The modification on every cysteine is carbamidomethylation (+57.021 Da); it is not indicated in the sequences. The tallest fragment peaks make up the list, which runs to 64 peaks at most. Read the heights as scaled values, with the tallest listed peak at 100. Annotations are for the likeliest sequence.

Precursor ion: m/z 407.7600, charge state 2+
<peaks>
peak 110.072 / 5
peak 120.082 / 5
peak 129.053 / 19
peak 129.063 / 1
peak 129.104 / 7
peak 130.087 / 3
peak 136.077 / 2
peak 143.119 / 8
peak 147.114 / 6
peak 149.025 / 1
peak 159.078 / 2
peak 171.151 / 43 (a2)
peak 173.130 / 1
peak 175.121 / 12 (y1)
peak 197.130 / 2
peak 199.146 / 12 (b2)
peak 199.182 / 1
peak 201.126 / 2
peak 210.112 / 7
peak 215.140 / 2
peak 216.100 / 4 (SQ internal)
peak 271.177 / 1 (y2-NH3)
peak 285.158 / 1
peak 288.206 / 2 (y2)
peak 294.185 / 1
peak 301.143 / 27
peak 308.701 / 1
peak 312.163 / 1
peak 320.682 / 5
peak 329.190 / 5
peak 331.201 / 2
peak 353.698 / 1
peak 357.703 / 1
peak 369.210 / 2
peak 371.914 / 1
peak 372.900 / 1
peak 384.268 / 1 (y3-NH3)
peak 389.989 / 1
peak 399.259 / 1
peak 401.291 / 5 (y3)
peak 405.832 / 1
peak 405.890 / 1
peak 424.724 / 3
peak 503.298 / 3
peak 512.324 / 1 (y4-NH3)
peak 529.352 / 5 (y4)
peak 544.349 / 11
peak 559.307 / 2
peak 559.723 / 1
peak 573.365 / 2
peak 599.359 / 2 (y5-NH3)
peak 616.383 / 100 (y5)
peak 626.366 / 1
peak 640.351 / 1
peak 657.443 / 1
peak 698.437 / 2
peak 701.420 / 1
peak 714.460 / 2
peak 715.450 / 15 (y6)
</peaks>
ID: VVSQLIR
Match probability: 65%
Could also be: VVSQLLR, 25%
The sequence fits with Ile and with Leu.
Measured neutral mass: 813.505 Da

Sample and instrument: The sample originates from Homo sapiens. Proteolysis: trypsin. For these spectra the fragmentation method was HCD.